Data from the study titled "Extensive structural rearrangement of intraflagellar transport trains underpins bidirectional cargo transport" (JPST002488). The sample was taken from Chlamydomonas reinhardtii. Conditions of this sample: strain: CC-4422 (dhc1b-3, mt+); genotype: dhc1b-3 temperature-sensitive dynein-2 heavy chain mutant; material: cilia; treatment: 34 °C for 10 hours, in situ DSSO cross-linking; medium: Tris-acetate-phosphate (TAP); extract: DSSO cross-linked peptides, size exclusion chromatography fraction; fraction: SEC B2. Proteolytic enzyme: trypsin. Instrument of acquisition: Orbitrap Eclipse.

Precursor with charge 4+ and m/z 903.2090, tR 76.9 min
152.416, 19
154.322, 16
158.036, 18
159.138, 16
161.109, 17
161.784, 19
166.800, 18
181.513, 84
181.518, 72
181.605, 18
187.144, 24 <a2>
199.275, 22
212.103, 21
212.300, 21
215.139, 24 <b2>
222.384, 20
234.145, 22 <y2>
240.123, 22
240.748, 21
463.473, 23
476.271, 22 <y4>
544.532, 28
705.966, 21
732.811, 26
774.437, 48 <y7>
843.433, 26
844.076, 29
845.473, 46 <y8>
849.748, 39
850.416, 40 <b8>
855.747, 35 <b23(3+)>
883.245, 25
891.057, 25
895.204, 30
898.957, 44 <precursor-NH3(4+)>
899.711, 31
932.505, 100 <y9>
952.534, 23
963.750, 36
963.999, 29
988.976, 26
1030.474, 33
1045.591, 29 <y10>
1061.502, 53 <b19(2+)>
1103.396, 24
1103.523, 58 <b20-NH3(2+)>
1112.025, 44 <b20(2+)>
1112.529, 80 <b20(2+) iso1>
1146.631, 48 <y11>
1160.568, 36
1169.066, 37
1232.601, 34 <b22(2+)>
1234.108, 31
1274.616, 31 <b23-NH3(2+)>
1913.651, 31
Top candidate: TLSPGWHADVDTAREEVAWTLQTLSANALELSK
Estimated probability: 0.90
Alternatives: n/a
PTMs: none
Formula: C159H249N43O53
Measured neutral mass: 3608.807 Da
Order not shown by the fragments: T1-L2, S3-A8, D9-W19, L21-Q22, N27-L29, E30-L31, S32-K33